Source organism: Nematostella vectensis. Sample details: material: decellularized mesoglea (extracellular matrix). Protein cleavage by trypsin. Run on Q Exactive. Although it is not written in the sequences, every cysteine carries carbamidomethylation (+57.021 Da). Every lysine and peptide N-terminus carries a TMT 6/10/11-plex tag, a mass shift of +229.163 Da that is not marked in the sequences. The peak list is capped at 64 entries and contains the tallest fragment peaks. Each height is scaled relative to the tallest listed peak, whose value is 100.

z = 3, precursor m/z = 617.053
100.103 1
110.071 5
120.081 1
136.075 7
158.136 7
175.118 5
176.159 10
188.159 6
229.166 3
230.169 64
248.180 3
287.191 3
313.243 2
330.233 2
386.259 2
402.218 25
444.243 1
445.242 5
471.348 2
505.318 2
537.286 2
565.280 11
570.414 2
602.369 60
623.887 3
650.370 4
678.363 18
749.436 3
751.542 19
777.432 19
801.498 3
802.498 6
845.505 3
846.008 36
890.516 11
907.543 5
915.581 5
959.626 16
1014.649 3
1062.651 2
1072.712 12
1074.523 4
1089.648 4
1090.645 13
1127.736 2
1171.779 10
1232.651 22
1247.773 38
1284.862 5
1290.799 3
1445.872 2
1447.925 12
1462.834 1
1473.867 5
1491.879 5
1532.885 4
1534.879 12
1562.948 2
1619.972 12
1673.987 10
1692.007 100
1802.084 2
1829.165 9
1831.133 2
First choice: GDYLVLKPEK (prob. 0.99)
Modified residues: only the fixed ones
Calculated monoisotopic mass: 1848.1329 Da
Explained intensity: 49%
Bond coverage: 9 of 9
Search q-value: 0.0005
Protein: L-2-hydroxyglutarate dehydrogenase, mitochondrial (v1g172254, A7SMW7)
Protein positions: 276-285
Species: Nematostella vectensis
Precursor neutral mass: 1848.137 Da
Order taken from the database: none
Peak identities: whole tag at 230.169; y3 at 602.369; b7 at 1247.773; b2 at 402.218; b5 at 777.432; b4 at 678.363; y4 at 959.626; y5 at 1072.712; y8 at 1447.925; b3 at 565.280; b6 at 890.516; y6 at 1171.779; immonium Y at 136.075; b9 at 1473.867; y7 at 1284.862; a4 at 650.370; b1 at 287.191; a5 at 749.436; a3 at 537.286; y2 at 505.318; a9 at 1445.872; y9 at 1562.948; internal VLK at 570.414